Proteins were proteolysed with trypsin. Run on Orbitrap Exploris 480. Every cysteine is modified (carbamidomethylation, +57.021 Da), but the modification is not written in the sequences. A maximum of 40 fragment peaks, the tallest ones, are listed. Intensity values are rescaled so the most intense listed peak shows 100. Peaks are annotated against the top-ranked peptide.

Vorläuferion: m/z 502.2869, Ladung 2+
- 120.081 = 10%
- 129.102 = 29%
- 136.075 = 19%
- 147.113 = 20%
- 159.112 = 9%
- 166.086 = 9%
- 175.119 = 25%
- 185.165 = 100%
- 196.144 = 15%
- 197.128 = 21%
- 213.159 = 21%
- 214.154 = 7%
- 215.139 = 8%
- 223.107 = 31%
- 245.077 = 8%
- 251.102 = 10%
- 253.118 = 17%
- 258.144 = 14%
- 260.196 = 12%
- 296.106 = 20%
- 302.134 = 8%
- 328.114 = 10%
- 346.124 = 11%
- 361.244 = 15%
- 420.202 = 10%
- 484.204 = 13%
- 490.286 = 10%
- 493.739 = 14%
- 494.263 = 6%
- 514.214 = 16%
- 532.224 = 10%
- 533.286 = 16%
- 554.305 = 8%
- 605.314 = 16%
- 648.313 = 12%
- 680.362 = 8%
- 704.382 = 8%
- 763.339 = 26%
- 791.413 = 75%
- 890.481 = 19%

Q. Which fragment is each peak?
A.
y1	147.113
y2	260.196
y3	361.244
y4	490.286
y5	605.314
y6	704.382
y7	791.413
y8	890.481
b2	213.159
y1-H2O	129.102
a2	185.165
int TI-H2O	197.128
int TI	215.139
int DE	245.077
int SVD	302.134
int DET-H2O	328.114
int DET	346.124

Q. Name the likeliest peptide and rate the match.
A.
#1 IVSVDETIK | secure